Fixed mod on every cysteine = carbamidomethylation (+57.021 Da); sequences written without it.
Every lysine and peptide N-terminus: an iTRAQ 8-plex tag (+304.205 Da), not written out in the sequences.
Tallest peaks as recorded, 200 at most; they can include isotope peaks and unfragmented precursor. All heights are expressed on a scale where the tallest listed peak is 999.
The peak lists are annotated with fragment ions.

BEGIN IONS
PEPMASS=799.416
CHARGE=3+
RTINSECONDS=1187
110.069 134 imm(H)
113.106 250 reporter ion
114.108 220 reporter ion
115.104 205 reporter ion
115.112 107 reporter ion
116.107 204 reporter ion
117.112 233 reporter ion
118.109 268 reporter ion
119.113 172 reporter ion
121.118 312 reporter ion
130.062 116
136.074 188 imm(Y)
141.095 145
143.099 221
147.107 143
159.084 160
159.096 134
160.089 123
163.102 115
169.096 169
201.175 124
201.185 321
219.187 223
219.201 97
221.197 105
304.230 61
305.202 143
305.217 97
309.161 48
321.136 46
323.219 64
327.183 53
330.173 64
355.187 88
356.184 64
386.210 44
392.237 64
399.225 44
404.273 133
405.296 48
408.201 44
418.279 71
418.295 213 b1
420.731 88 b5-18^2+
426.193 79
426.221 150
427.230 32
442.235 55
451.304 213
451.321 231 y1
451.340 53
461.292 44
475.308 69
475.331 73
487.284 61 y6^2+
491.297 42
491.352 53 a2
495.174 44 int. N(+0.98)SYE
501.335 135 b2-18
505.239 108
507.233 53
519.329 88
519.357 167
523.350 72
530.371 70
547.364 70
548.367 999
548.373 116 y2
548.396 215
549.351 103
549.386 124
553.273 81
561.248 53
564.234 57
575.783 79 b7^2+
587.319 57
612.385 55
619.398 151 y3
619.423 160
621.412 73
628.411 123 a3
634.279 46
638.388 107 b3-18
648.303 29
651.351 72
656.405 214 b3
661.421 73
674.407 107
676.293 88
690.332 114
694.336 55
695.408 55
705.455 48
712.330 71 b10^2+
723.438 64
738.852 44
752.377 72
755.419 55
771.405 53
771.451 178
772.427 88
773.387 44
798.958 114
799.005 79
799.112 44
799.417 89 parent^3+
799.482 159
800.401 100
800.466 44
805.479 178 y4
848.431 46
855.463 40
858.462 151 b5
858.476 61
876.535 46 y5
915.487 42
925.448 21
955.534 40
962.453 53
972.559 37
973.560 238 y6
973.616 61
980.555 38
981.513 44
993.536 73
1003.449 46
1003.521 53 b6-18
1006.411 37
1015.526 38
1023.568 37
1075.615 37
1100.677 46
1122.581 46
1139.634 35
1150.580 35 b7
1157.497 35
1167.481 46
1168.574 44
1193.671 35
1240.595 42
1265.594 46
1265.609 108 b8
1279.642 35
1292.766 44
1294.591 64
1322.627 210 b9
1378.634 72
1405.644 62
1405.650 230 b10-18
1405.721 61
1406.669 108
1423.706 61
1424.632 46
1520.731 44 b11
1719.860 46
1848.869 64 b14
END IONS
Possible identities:
#1 LTHN(+0.98)SYEDGTPAWAPK (prob. 0.95)
Modified residues: deamidation on N4 | Elemental formula: C94[13C]14H162N26[15N]2O33 | Cleavages seen: 12 of 15 | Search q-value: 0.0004 | Measured neutral mass: 2395.226 Da | Residues the ladder does not order: T2-H3, N4-S5, Y6-E7

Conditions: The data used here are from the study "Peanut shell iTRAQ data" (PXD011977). The sample was prepared from Arachis hypogaea. Recorded for this sample: run type: fraction series; material: shell; extract: high-pH reversed-phase peptide fraction; itraq channels: mixed treatment conditions. The protease used was trypsin. Mass spectrometer used: TripleTOF 5600.